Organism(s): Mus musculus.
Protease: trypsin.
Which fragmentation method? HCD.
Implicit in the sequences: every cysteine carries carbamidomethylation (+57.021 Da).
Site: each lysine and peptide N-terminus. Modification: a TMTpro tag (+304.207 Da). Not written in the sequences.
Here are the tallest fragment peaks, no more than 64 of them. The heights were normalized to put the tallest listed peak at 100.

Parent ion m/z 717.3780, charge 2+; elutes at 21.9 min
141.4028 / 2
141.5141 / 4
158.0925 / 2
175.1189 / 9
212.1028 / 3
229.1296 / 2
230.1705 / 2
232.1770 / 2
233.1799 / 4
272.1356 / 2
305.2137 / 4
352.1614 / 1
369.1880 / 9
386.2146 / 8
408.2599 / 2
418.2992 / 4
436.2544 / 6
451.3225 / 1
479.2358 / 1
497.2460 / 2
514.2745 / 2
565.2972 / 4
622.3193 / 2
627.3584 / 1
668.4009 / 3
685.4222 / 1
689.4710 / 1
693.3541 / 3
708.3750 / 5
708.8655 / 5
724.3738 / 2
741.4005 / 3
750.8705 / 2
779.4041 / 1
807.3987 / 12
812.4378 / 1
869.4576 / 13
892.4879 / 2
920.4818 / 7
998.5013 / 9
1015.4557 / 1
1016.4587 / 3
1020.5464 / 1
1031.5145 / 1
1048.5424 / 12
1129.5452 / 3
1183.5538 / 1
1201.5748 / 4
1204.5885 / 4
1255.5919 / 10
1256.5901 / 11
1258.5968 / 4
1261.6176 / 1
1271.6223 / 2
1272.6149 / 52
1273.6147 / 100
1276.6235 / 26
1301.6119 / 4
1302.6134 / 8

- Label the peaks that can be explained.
  175.1189	y1
386.2146	y3
514.2745	y4
627.3584	y5
741.4005	y6
812.4378	y7
869.4576	y8
998.5013	y9
436.2544	b1
565.2972	b2
622.3193	b3
693.3541	b4
807.3987	b5
920.4818	b6
1048.5424	b7
158.0925	y1-NH3
272.1356	y2-NH3
369.1880	y3-NH3
497.2460	y4-NH3
724.3738	y6-NH3
1031.5145	b7-NH3
408.2599	a1
779.4041	a5
892.4879	a6
1020.5464	a7
708.3750	prec-H2O++
708.8655	prec-NH3++
305.2137	cleaved tag

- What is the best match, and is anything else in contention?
  MEGANIQPNR
Chance of being right: 99%

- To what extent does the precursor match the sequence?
  The calculated m/z is 717.3781, so the error is -0.2 ppm.

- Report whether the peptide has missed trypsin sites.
  The peptide contains none.